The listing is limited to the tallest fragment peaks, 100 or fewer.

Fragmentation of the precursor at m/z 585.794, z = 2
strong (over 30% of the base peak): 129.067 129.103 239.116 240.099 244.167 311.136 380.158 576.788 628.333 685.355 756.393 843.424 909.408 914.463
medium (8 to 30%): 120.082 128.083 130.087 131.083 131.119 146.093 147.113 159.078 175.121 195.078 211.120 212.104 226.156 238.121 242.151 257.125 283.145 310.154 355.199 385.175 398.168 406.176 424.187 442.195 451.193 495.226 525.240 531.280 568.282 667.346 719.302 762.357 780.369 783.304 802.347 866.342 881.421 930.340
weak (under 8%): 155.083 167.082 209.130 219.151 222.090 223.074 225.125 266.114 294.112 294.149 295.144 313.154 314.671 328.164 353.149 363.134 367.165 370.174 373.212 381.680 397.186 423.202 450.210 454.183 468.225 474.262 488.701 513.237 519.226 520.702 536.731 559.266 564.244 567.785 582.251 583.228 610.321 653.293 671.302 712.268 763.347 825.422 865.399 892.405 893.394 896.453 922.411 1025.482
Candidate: QQASAGPGTEPK
Probability: 99%
Modified residues: none
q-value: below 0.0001
Neutral mass: 1169.573 Da
Order not fixed by the main ion series: none
Fragment ions: 129.07 internal AG, 129.10 y1-H2O, 130.09 y1-NH3, 131.08 internal AS-CO, 147.11 y1, 155.08 internal GP, 159.08 internal AS, 212.10 internal GPG, 226.16 y2-H2O, 239.12 b2-H2O, 240.10 b2-NH3, 244.17 y2, 257.13 b2, 310.15 b3-H2O, 311.14 b3-NH3, 313.15 internal SAGP, 314.67 y6++, 328.16 b3, 355.20 y3-H2O, 373.21 y3, 385.18 internal PGTE, 397.19 b4-H2O, 398.17 b4-NH3, 468.23 b5-H2O, 474.26 y4, 525.24 b6-H2O, 531.28 y5, 576.79 prec-H2O++, 610.32 y6-H2O, 628.33 y6, 667.35 y7-H2O, 685.36 y7, 756.39 y8, 780.37 b9-H2O, 825.42 y9-H2O, 843.42 y9, 896.45 y10-H2O, 909.41 b10-H2O, 914.46 y10

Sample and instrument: Sample organism: Arabidopsis thaliana. Sample conditions: strain: Col-0; genotype: wild type; material: seedlings (cotyledons); treatment: lincomycin; time: 6 days after sowing; extract: soluble protein fraction. The enzyme used for digestion was trypsin. The mass spectrometer used for acquisition was Q Exactive.